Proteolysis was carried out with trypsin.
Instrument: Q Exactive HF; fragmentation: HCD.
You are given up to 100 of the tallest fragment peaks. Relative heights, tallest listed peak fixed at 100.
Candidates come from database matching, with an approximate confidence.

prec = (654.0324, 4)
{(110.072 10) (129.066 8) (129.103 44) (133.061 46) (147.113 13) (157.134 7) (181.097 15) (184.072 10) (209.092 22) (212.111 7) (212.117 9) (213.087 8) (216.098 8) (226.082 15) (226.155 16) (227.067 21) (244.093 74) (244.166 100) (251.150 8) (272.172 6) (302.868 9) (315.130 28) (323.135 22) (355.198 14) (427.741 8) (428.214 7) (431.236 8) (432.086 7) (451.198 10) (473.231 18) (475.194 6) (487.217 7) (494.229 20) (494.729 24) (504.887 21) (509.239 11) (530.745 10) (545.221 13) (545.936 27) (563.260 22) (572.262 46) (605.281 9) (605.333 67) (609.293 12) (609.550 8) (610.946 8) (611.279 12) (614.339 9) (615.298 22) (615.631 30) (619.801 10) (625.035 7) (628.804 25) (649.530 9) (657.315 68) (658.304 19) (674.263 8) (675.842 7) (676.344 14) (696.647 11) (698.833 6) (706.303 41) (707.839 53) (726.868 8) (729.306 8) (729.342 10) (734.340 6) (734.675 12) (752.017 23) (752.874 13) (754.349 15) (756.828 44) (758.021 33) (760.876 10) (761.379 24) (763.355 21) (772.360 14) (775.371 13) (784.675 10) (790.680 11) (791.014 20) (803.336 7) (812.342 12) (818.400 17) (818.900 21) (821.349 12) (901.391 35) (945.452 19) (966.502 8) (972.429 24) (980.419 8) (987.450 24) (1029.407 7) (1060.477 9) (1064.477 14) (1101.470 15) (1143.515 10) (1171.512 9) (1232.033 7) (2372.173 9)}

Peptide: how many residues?
A total of 23 residues.

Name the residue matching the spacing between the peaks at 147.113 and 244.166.
The residue mass of proline (P) is 97.053, which matches the gap of 97.053.

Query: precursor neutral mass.
Multiplying (m/z − 1.00728) by 4 gives a neutral mass of 2612.100 Da.

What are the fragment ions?
- y_1+ +K, 147.11
- y_2+ +P, 244.17
- y_8+, 945.45
- y_8++, 473.23
- y_9+ +D, 1060.48
- y_9++, 530.75
- y_12++ +GLT(ph), 706.30
- y_13++ +T, 756.83
- y_13+++, 504.89
- y_14++ +E, 821.35
- y_18++, 1029.41
- y_19+++ +K, 729.31
- y_21+++ +AL, 790.68
- b_2+ +DQ, 244.09
- b_3+ +A, 315.13
- b_4+ +L, 428.21
- b_8+, 901.39
- b_8++, 451.20
- b_9+ +A, 972.43
- b_10+ +E, 1101.47
- y_1-H2O+, 129.10
- y_2-H2O+, 226.16
- y_3-H2O+, 355.20
- y_10-H3PO4+, 1143.52
- y_10-H3PO4++, 572.26
- y_11-H3PO4++, 628.80
- y_12-H3PO4++, 657.32
- y_13-H3PO4++, 707.84
- y_14-H3PO4++, 772.36
- y_14-H2O++, 812.34
- y_18-H3PO4++, 980.42
- b_2-H2O+, 226.08
- b_2-NH3+, 227.07
- a_2+, 216.10
- prec-H2O++++, 649.53
- y_21+++ isotope, 791.01

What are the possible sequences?
DQALKDDDAETGLT(ph)DGEEKEEPK - 99%

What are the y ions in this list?
y1, y2, y8, y9, y12, y13, y14, y18, y19 and y21.